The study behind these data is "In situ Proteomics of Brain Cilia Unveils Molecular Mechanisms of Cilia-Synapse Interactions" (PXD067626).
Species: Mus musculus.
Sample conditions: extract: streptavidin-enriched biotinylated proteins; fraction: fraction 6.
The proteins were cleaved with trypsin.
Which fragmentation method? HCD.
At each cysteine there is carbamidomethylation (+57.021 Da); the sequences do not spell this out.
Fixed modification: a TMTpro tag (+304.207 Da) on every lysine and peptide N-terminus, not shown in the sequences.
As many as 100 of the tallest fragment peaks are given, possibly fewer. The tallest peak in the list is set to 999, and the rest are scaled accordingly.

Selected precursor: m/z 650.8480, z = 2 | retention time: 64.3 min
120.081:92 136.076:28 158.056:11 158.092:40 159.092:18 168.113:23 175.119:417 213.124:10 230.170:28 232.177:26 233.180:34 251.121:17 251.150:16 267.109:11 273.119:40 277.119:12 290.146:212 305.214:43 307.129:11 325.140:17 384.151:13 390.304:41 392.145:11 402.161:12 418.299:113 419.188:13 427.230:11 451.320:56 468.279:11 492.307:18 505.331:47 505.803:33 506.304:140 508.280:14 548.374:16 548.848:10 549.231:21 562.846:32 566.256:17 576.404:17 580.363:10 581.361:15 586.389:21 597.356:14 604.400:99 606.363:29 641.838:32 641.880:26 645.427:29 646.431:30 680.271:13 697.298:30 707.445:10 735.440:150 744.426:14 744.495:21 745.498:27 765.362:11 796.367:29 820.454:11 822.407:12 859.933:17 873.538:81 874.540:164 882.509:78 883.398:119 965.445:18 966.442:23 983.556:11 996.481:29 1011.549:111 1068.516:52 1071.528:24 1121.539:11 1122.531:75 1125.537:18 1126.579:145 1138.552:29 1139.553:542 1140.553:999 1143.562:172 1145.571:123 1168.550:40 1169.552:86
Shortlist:
  LSVMFEDR, probability 99%
Intensity explained: 37%; Bonds covered: 7 of 7
Peak labels: 175.119: y1, 290.146: y2, 419.188: y3, 566.256: y4, 697.298: y5, 796.367: y6, 883.398: y7, 418.299: b1, 505.331: b2, 604.400: b3, 735.440: b4, 882.509: b5, 1011.549: b6, 1126.579: b7, 158.092: y1-NH3, 273.119: y2-NH3, 402.161: y3-NH3, 549.231: y4-NH3, 680.271: y5-NH3, 586.389: b3-H2O, 390.304: a1, 576.404: a3, 707.445: a4, 983.556: a6, 641.838: precursor-H2O++, 392.145: internal FED, 120.081: Imm-F, 305.214: cleaved tag